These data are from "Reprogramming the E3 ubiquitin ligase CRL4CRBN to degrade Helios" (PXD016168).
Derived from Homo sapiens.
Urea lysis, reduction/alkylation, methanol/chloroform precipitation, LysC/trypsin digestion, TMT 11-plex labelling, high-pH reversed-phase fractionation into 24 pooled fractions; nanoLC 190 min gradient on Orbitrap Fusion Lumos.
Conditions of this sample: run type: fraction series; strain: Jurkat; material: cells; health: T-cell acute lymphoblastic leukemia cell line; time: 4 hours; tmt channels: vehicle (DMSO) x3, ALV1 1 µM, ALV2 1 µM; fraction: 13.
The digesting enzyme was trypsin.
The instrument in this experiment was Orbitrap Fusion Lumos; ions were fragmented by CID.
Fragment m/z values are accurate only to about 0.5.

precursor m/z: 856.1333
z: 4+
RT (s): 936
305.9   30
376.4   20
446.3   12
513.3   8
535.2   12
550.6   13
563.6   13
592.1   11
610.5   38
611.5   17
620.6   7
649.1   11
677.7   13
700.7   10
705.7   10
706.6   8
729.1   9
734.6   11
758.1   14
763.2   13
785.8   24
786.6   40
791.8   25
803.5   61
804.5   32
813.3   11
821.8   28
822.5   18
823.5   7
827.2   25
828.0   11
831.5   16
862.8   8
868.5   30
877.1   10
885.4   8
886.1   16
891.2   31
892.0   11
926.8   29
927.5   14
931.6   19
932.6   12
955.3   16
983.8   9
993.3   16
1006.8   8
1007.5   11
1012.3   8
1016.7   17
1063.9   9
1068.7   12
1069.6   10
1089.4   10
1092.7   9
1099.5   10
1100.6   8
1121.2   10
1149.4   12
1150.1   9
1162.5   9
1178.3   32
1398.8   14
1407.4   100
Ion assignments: 305.9 = y3(2+), 376.4 = y1, 446.3 = b2, 513.3 = y2, 563.6 = b9(2+), 592.1 = b10(2+), 610.5 = y3, 611.5 = y3 13C, 620.6 = b11(2+), 649.1 = b12(2+), 677.7 = b13(2+), 734.6 = b15(2+), 763.2 = b16(2+), 785.8 = y27(3+) or y14(2+), 791.8 = b17(2+), 803.5 = b6, 804.5 = b6 13C, 822.5 = y5, 823.5 = y5 13C, 827.2 = b18(2+), 885.4 = y17(2+), 891.2 = b20(2+), 926.8 = b21(2+), 931.6 = b7, 932.6 = b7 13C, 955.3 = b22(2+), 983.8 = b23(2+), 1006.8 = y21(2+), 1012.3 = b24(2+), 1063.9 = y23(2+), 1068.7 = b8, 1069.6 = b8 13C, 1099.5 = y7, 1100.6 = y7 13C, 1149.4 = y26(2+)
Top candidate: [+229.1629]-TDNAGDQHGGGGGGGGGAGAAGGGGGGENYDD[-18.0106]PHK[+229.1629]
Estimated confidence: 45%
Lower-ranked matches: [+229.1629]-TDNAGDQHGGGGGGGGGAGAAGGGGGGENYD[-18.0106]DPHK[+229.1629] (40%)
From protein: Heterogeneous nuclear ribonucleoprotein L (HNRNPL, P14866)
Species: Homo sapiens